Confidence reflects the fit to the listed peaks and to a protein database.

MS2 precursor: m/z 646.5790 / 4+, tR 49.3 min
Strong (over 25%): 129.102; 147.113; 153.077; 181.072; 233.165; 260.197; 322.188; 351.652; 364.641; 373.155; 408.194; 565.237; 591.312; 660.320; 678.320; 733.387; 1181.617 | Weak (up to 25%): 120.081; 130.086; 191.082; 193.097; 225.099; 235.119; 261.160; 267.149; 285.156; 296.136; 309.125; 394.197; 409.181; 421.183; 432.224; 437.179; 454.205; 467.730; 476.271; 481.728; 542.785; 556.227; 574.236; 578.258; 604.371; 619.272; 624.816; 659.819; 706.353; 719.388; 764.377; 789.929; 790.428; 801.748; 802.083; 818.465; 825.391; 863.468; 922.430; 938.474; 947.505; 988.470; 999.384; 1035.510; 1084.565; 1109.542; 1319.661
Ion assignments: y1 +K = 147.113 | y2 +L = 260.197 | y4 +SE = 476.271 | y5 +K = 604.371 | y6 +D = 719.388 | y7 +V = 818.465 | y8 +E = 947.505 | y9 +H = 1084.565 | y9++ = 542.785 | y10 +P = 1181.617 | y10++ = 591.312 | y13++ +GNL = 733.387 | y14++ +I = 789.929 | y15++ +F = 863.468 | y21+++ = 801.748 | b1 +(carb)-H = 181.072 | b5++ = 309.125 | b6++ +Q = 373.155 | y1-H2O = 129.102 | y1-NH3 = 130.086 | b6-NH3++ = 364.641 | b7-NH3++ = 421.183 | a1 = 153.077 | SH internal = 225.099 | LF-CO internal = 233.165 | PH internal = 235.119 | LF internal = 261.160 | IGN internal = 285.156 | FIGN internal = 432.224 | PDSH internal = 437.179 | PDSHQ internal = 565.237 | PHEVD internal = 578.258 | PDSHQL internal = 678.320 | PHEVDK internal = 706.353 | imm F = 120.081 | y14++ isotope = 790.428 | y21+++ isotope = 802.083
ID: (carb)-HPDSHQLFIGNLPHEVDKSELK [near certain, 99%]
Mods: carbamylation on the N-terminus
Molecular formula: C114H175N33O36
Calculated monoisotopic mass: 2582.2877 Da
Mass error: -0.3 ppm
Explained intensity: 67%
Bond coverage: 15 of 21

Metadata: This sample is of Homo sapiens origin. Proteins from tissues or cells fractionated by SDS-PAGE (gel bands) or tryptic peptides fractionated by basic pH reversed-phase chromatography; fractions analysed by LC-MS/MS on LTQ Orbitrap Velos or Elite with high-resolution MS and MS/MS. The sample: clinical group: histologically normal; time: adult; material: CD4+ T cells; extract: basic reversed-phase peptide fractionation; method: basic reversed-phase fractionation, LTQ Orbitrap Elite; fraction: 09. enzyme=trypsin. Fragment ions were generated by HCD.